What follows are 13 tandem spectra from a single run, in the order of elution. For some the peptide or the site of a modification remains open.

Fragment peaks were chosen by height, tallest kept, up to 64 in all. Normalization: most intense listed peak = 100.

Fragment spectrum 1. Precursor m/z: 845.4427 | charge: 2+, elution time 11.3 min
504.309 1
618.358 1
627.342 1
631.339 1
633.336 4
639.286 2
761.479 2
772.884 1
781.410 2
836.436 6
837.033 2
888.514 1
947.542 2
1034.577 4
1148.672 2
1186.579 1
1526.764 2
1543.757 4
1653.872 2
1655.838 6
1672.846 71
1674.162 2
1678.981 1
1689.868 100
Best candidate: QGQDNLSSVKETQKK [fairly confident, 90%]
Formula: C69H120N22O27; Intensity explained: 54%; From protein: Endoplasmic reticulum resident protein 29 (ERP29, P30040)
Peak assignments:
1689.868 → parent
836.436 → parent-H2O++
1034.577 → y9
1543.757 → b14
947.542 → y8
781.410 → y14++
772.884 → y14-NH3++
504.309 → y4

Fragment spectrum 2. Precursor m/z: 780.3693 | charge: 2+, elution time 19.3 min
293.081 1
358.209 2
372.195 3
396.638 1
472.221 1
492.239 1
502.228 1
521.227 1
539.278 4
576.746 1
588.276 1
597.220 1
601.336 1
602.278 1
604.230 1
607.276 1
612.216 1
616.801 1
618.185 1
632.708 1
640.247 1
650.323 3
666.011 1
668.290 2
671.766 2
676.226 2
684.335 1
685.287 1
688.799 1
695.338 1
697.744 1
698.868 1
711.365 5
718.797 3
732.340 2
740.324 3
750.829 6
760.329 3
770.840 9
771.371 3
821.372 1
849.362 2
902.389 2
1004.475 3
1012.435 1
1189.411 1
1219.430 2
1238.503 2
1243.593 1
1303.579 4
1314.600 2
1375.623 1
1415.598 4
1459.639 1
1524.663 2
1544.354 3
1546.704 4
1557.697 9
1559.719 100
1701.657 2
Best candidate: GKADGGAEYATYQTK [fairly confident, 90%]
Formula: C67H102N18O25; Intensity explained: 56%
Peak assignments:
1559.719 → parent
711.365 → y6
539.278 → y4
1303.579 → y12
372.195 → b4
771.371 → parent-H2O++
358.209 → y3-H2O
902.389 → b10-H2O
668.290 → b8-H2O
849.362 → b9
821.372 → a9
502.228 → b11-H2O++

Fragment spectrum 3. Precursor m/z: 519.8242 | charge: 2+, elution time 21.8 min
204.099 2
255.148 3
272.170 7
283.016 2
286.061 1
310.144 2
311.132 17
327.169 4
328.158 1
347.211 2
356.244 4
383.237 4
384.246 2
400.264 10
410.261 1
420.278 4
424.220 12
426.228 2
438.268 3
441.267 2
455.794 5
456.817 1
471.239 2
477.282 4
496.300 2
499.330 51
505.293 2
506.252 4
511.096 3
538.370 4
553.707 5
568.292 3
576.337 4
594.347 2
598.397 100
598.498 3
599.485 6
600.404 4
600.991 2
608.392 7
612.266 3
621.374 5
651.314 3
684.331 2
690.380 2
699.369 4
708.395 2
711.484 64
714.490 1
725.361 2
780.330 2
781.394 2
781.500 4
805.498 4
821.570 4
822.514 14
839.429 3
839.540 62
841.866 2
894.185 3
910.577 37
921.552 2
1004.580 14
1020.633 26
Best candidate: QAQIVVKPR [confident, 99%]
Formula: C46H83N15O12; Intensity explained: 71%; From protein: Coiled-coil domain-containing protein 43 (CCDC43, Q96MW1)
Peak assignments:
598.397 → y5
711.484 → y6
839.540 → y7
499.330 → y4
910.577 → y8
311.132 → b3-NH3
822.514 → y7-NH3
424.220 → b4-NH3
400.264 → y3
272.170 → y2
621.374 → b6-H2O
455.794 → y8++
383.237 → y3-NH3
420.278 → y7++
356.244 → y6++
255.148 → y2-NH3
310.144 → b3-H2O
384.246 → b7++
328.158 → b3

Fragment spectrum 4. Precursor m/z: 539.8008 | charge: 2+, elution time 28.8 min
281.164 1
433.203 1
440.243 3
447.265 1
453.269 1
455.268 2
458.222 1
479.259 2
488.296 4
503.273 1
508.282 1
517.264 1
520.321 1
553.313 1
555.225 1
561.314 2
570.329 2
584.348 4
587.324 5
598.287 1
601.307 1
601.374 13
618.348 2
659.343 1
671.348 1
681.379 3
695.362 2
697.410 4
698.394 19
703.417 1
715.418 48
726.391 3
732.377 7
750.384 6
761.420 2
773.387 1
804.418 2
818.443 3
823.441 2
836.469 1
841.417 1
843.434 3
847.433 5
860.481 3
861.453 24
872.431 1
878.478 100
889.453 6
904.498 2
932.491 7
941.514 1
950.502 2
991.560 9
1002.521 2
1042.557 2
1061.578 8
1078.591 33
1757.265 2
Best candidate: SLYNLGGAKR [confident, 99%]
Formula: C47H79N15O14; Intensity explained: 69%; From protein: Keratin, type II cytoskeletal 75 (KRT75, O95678)
Peak assignments:
878.478 → y8
715.418 → y7
1078.591 → parent
861.453 → y8-NH3
698.394 → y7-NH3
601.374 → y6
991.560 → y9
584.348 → y6-NH3
488.296 → y5
904.498 → b9

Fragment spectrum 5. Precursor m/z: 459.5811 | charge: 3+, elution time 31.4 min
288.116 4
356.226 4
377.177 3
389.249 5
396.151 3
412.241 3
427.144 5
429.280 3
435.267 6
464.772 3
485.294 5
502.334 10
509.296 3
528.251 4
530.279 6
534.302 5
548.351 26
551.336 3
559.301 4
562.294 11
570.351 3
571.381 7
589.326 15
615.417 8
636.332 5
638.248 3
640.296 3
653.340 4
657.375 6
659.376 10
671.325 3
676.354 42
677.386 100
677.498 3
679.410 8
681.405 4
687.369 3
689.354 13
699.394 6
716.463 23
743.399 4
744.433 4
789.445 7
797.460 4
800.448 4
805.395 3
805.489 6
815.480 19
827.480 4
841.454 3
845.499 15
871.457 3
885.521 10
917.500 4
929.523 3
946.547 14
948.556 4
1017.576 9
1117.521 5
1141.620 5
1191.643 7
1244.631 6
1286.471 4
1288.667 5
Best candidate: ANSSATETINKLK [confident, 99%]
Formula: C57H101N17O22; Intensity explained: 22%; From protein: Desmoplakin (DSP, P15924)
Peak assignments:
716.463 → y6
845.499 → y7
946.547 → y8
502.334 → y4
1017.576 → y9
615.417 → y5
1191.643 → y11
485.294 → y4-NH3
1117.521 → b11
1288.667 → y12-NH3
827.480 → y7-H2O
653.340 → y12++
929.523 → y8-NH3
464.772 → y8-H2O++
509.296 → y9++

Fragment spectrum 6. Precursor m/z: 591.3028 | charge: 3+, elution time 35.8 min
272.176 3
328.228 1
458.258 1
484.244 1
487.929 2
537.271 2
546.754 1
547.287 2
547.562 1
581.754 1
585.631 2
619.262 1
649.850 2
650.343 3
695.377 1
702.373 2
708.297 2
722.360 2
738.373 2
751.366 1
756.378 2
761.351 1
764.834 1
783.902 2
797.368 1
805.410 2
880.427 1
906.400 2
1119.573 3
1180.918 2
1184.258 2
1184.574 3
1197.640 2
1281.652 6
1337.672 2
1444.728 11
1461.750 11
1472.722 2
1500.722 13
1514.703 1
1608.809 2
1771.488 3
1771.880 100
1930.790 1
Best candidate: YFYTSVSRPGRGEPR [fairly confident, 90%]
Formula: C79H118N24O23; Intensity explained: 75%; From protein: HLA class I histocompatibility antigen, B alpha chain (HLA-B, P01889)
Peak assignments:
1771.880 → parent
1500.722 → b13
1444.728 → y13-NH3
1461.750 → y13
1281.652 → y12-NH3
272.176 → y2
1197.640 → y11
1472.722 → a13
547.287 → y10-NH3++
1608.809 → y14
649.850 → y12++
585.631 → parent-NH3+++
761.351 → b6

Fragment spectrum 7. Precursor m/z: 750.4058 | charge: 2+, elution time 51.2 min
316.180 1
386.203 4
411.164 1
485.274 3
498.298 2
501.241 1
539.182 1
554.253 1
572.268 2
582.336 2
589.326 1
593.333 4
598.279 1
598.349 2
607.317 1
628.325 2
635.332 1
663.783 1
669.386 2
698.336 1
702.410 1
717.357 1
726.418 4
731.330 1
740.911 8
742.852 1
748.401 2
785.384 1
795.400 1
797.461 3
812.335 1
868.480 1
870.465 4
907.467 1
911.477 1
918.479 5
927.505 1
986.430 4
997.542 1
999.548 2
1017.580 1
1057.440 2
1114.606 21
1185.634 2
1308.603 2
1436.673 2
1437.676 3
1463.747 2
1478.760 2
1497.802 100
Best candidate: VSGAAPVSIEAGSAVGK [fairly confident, 90%]
Formula: C64H110N18O23; Intensity explained: 19%; From protein: Mucin-20 (MUC20, Q8N307)
Peak assignments:
1114.606 → y12
918.479 → y10
593.333 → y13++
386.203 → b5
1185.634 → y13
999.548 → y11-H2O
582.336 → b7
911.477 → b10
589.326 → y7
Probable co-eluting peptide: GSLNEAEAGALPAAAR/2 at m/z 749.38, with b6 572.268, y8 726.418, y9 797.461, y11 997.542

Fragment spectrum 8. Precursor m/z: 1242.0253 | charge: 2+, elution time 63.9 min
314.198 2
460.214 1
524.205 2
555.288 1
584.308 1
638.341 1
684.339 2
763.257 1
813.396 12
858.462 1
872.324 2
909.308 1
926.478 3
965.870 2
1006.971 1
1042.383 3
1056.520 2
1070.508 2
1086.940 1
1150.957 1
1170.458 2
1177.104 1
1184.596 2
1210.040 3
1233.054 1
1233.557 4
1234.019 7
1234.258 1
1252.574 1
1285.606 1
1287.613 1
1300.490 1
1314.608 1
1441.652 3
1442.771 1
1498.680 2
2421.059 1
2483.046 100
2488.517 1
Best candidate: IAQLEEELEEEQGNM(ox)EAM(ox)SDR [fairly confident, 90%]
Formula: C98H159N27O44S2; Intensity explained: 72%; From protein: Myosin-11 (MYH11, P35749)
Peak assignments:
2483.046 → parent
813.396 → b7
926.478 → b8
1042.383 → y9
1441.652 → b12
684.339 → b6
524.205 → y4
1498.680 → b13
1170.458 → y10
460.214 → y4-CH4SO

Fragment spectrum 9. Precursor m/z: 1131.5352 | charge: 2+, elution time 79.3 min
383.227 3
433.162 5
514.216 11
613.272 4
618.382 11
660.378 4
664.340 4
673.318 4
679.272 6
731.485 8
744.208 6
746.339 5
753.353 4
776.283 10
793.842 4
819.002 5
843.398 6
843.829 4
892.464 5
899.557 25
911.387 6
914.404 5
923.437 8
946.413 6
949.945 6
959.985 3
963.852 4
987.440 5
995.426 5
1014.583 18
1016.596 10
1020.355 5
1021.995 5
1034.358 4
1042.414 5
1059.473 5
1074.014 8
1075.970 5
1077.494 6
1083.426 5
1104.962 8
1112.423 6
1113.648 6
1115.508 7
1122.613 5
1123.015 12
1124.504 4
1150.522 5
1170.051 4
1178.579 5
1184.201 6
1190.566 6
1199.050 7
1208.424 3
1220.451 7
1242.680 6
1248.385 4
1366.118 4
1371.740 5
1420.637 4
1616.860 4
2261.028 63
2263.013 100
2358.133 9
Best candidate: DSETVDEDEEVDPALTVGTIK [fairly confident, 90%]
Formula: C94H152N22O42; Intensity explained: 24%; From protein: Protein RRP5 homolog (PDCD11, Q14690)
Peak assignments:
899.557 → y9
1014.583 → y10
1123.015 → parent-NH3++
618.382 → y6
514.216 → b5-H2O
776.283 → b7
1074.014 → y20++
1113.648 → y11
1242.680 → y12
433.162 → b4
1021.995 → y19-NH3++
1371.740 → y13
1020.355 → b9
383.227 → int(PALT)

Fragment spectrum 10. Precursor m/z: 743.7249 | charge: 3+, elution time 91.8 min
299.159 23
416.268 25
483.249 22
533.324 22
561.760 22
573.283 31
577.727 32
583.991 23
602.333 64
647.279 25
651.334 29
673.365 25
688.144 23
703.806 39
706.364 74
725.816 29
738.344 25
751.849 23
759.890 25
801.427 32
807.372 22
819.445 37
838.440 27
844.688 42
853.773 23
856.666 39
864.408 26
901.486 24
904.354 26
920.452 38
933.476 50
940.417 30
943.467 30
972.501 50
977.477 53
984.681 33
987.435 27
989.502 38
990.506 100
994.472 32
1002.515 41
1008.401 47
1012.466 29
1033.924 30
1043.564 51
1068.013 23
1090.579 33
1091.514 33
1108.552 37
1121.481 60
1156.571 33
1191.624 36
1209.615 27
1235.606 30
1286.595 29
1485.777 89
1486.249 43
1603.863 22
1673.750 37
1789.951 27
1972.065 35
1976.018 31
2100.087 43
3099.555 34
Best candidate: RVVLLSQEM(ox)DAGLQAWQLR [tentative, 60%]
Peak assignments:
706.364 → b13-NH3++
602.333 → y4
801.427 → y6
416.268 → y3
673.365 → y5

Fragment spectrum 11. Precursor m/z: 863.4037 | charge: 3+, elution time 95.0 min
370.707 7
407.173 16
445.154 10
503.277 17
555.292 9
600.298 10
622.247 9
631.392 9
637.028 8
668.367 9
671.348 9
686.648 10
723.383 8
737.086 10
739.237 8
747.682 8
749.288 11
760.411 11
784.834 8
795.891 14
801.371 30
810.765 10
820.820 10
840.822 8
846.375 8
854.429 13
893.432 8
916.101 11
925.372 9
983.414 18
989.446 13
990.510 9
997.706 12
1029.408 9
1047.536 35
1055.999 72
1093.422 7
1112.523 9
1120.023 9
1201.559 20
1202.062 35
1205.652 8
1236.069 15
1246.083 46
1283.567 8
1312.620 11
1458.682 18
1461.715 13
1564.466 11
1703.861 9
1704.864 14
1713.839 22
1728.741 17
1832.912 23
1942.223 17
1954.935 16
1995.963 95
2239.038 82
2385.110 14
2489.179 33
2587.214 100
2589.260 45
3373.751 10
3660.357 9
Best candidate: VSYQDYEIEISDASEVEKEINK [confident, 99%]
Formula: C112H174N26O44; Intensity explained: 42%; From protein: Interferon-induced GTP-binding protein Mx1 (MX1, P20591)
Peak assignments:
1995.963 → y17
2239.038 → y19
1055.999 → y18++
1202.062 → y20++ isotope
2489.179 → y21
801.371 → y20+++
1832.912 → y16
1201.559 → y20++
503.277 → y4
1236.069 → y21-H2O++
2385.110 → y20-NH3
1704.864 → y15 isotope
795.891 → y14++
1461.715 → y13
760.411 → y6
1120.023 → y19++
1703.861 → y15

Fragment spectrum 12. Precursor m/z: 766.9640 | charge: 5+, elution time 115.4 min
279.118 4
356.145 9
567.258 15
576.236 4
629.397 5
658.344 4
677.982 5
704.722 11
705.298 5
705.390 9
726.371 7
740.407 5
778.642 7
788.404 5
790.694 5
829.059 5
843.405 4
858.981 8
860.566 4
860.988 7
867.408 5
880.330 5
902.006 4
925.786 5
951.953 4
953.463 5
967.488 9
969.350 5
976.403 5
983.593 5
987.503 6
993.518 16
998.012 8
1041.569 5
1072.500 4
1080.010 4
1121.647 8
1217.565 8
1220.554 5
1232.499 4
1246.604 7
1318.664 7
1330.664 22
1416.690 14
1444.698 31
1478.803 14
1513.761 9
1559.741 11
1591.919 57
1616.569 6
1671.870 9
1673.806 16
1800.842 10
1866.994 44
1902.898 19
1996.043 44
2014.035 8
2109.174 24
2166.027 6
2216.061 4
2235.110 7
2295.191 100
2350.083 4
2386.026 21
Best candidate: M(ox)GGEDDELKGLLGLPEEETELDNLTEFNTAHNKR [tentative, 60%]
Peak assignments:
1444.698 → b14
1330.664 → y11
1902.898 → y16
1416.690 → a14
1559.741 → y13
987.503 → y8
677.982 → y17+++
951.953 → y16++
1072.500 → y18-NH3++
1080.010 → b20++

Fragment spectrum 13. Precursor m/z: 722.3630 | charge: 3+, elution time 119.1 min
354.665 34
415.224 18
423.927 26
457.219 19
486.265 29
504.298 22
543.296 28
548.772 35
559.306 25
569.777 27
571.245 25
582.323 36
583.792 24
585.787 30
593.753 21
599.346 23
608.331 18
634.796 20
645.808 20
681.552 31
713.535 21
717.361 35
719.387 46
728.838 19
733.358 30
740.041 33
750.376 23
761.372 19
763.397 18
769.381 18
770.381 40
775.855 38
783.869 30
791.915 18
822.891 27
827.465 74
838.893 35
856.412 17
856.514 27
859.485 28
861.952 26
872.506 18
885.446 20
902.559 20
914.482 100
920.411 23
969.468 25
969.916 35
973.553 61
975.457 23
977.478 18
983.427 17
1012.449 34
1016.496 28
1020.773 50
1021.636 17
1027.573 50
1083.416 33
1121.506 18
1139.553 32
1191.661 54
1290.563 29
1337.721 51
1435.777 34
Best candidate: WKEGNFNVYLSDLIPVDR [fairly confident, 90%]
Formula: C100H149N25O29; Intensity explained: 21%; From protein: Polypeptide N-acetylgalactosaminyltransferase 5 (GALNT5, Q7Z7M9)
Peak assignments:
914.482 → y8
827.465 → y7
1027.573 → y9
582.323 → y5-NH3
783.869 → b13++
486.265 → y4
569.777 → b9++
599.346 → y5
975.457 → b8
1121.506 → b9-NH3

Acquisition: Organism of origin: Homo sapiens. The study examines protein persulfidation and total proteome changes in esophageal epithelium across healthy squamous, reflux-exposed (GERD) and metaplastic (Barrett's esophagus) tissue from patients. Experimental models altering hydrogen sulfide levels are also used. Sample details: material: esophageal biopsy. The proteins had been digested by trypsin. Run on timsTOF Pro 2.